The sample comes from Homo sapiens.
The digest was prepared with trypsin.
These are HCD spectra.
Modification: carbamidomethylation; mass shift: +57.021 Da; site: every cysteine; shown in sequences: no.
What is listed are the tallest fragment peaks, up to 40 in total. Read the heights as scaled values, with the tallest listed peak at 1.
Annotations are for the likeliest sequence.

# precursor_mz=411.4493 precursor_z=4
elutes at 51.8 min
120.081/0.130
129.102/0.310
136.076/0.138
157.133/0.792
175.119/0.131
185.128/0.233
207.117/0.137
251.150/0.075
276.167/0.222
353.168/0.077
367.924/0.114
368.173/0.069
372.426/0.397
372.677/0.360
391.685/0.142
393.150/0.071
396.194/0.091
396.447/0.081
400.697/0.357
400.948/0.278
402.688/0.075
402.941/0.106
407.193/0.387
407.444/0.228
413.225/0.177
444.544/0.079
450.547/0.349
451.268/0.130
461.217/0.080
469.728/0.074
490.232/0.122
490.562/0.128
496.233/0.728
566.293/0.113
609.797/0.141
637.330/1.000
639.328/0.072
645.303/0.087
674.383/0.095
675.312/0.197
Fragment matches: 175.119 -> y1 +R | 276.167 -> y2 +T | 413.225 -> y3 +H | 207.117 -> y3^2 | 353.168 -> y5^2 +YE | 609.797 -> y9^2 | 675.312 -> y10^2 +M | 450.547 -> y10^3 | 496.233 -> y11^3 +H | 372.426 -> y11^4 | 469.728 -> b7^2 | 396.194 -> y3-NH3 | 461.217 -> b7-NH3^2 | 129.102 -> a1 | 407.193 -> precursor-NH3^4 | 136.076 -> imm Y | 372.677 -> y11^4 isotope | 407.444 -> precursor-NH3^4 isotope
Peptide call: [Carbamyl]-LHMLREDYEHTR (confidence 0.99)
Mass error: -0.0 ppm; Organism: Homo sapiens; Observed mass: 1641.768 Da; Order not fixed by the main ion series: L4-D7, Y8-E9